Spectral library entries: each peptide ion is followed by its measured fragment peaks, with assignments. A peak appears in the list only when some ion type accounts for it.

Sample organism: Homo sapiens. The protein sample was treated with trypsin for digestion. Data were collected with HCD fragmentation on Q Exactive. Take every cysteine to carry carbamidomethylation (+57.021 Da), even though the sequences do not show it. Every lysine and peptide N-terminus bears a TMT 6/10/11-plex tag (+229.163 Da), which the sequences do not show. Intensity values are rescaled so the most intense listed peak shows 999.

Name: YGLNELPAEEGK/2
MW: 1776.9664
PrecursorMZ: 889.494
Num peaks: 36
169.098 20 int. PA
230.171 799 whole tag
244.093 27 int. NE
298.142 27 int. PAE
365.240 106 a1
376.276 132 y1
393.235 232 b1
414.202 22 int. GLNE
422.263 22 a2
427.185 25 int. PAEE
433.298 344 y2
450.256 226 b2
535.346 125 a3
562.341 192 y3
563.341 227 b3
649.389 30 a4
673.372 27 y4-H2O
677.383 235 b4
691.383 104 y4
762.425 62 y5
778.431 244 a5
806.426 710 b5
841.470 35 y6-H2O
859.473 999 y6
880.982 99 precursor-NH3^2
891.513 180 a6
902.488 22 b6-NH3
919.510 415 b6
972.557 167 y7
1016.553 25 b7
1083.594 22 y8-H2O
1087.599 39 b8
1101.600 51 y8
1215.642 88 y9
1216.643 91 b9
1385.755 86 y11
Estimated confidence: 99%